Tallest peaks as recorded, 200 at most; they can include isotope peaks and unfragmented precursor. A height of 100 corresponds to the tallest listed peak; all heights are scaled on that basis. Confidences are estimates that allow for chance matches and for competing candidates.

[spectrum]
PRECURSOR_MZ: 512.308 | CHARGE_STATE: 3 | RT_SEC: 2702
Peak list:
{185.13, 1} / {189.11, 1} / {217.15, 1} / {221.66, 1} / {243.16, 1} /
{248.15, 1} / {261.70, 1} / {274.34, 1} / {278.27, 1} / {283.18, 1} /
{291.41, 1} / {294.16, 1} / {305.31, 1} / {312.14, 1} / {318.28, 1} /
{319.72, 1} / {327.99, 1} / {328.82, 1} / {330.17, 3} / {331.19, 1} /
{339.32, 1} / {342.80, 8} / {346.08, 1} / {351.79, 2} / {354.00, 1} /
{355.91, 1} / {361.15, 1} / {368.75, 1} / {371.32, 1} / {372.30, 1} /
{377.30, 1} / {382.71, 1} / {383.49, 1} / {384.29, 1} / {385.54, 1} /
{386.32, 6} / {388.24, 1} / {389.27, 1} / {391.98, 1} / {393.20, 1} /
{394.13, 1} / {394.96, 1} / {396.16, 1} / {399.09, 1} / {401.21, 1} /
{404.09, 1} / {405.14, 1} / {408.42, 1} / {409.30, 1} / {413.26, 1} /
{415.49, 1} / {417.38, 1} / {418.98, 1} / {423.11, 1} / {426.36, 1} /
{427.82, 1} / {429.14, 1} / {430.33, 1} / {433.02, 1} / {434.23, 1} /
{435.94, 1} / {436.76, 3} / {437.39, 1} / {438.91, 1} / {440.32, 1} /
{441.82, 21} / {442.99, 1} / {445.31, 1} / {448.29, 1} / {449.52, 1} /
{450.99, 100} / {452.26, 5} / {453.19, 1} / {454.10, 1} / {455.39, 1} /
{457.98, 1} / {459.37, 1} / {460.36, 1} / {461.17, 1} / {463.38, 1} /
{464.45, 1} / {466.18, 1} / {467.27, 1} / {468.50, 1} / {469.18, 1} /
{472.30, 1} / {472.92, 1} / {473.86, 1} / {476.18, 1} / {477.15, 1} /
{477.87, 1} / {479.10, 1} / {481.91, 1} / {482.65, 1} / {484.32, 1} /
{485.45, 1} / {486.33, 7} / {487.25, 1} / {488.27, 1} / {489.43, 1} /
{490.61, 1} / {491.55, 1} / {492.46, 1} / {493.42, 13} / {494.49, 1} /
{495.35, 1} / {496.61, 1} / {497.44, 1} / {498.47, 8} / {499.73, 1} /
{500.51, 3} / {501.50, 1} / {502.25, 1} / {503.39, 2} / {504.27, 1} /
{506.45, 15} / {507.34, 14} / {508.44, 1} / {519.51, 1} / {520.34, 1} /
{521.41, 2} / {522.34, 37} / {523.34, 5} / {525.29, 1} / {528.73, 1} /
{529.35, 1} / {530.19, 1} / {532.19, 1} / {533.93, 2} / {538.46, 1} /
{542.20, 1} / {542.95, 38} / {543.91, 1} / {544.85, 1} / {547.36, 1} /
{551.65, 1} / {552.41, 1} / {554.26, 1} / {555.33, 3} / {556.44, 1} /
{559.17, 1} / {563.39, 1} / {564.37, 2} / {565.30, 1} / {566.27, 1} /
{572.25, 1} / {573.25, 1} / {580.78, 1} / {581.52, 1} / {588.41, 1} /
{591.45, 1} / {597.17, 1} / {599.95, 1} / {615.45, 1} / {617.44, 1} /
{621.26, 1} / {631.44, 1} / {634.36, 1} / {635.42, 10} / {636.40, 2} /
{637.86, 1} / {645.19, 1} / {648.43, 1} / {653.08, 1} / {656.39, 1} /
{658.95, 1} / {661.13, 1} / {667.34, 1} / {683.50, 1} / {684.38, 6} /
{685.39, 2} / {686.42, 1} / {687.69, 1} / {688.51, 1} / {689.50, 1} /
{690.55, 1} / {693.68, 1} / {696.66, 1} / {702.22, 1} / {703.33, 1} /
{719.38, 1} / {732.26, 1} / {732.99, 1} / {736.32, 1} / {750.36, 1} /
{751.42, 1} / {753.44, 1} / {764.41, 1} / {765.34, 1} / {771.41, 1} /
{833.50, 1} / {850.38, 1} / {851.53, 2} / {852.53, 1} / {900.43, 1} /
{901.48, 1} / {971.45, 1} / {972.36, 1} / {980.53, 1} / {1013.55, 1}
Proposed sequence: (tmtpro)-HLESELAK(tmtpro) (good); or (tmtpro)-HIESELAK(tmtpro) (speculative)
These differ only by I and L, which have the same mass.
PTMs: a TMTpro tag on the N-terminus and a TMTpro tag on K8
Matched intensity: 67%
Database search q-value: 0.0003
Precursor neutral mass: 1533.902 Da
Order taken from the database: H1-L2
Explained peaks, assuming the first: 522.34 = y2, 635.42 = y3, 555.33 = b2, 684.38 = b3, 342.80 = b3++, 386.32 = b4++, 450.99 = b5++, 542.95 = b7++, 441.82 = b5-H2O++, 498.47 = b6-H2O++, 506.45 = precursor-H2O+++, 523.34 = y2 iso1, 556.44 = b2 iso1, 636.40 = y3 iso1, 685.39 = b3 iso1

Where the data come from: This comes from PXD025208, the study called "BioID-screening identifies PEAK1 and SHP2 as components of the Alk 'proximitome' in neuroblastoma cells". Taxonomy: Homo sapiens. Conditions of this sample: strain: neuroblastoma cell line expressing inducible ALK-BirA*; material: cells; extract: streptavidin pull-down of biotinylated proteins. Proteins were subjected to digestion with trypsin. Acquisition: CID on Orbitrap Fusion Lumos. Fragment m/z values are accurate only to about 0.5.